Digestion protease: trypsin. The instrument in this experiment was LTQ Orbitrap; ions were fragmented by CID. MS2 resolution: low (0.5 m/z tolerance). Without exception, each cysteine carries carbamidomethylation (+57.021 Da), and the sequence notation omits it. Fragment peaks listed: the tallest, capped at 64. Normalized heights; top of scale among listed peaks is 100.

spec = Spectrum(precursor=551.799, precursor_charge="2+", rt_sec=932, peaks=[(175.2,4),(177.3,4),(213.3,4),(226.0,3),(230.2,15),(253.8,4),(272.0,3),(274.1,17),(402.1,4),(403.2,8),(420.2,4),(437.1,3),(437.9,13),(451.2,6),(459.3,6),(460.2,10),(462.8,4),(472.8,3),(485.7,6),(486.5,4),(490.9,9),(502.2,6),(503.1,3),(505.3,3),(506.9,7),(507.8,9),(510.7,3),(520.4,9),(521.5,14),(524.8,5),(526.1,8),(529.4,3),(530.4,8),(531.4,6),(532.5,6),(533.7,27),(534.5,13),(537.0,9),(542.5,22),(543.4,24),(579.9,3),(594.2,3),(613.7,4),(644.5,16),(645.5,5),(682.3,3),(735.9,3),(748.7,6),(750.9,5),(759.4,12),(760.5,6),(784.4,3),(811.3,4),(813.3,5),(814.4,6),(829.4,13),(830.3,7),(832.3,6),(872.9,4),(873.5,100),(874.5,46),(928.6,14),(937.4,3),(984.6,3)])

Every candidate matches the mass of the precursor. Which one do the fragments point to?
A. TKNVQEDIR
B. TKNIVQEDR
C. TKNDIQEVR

Choice C, TKNDIQEVR. Counting the matched b and y ions gives 8 for A, 8 for B and 12 for C.

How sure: very high
Peak annotations:
- y7, 873.5
- y7 iso1, 874.5
- y2, 274.1
- y5, 644.5
- b2, 230.2
- b8, 928.6
- b7, 829.4
- y6, 759.4
- y3, 403.2
- b7 iso1, 830.3
- y6 iso1, 760.5
- b4, 459.3
- y5 iso1, 645.5
- y1, 175.2
- b7-H2O, 811.3
- y8-NH3, 984.6
- b6-H2O, 682.3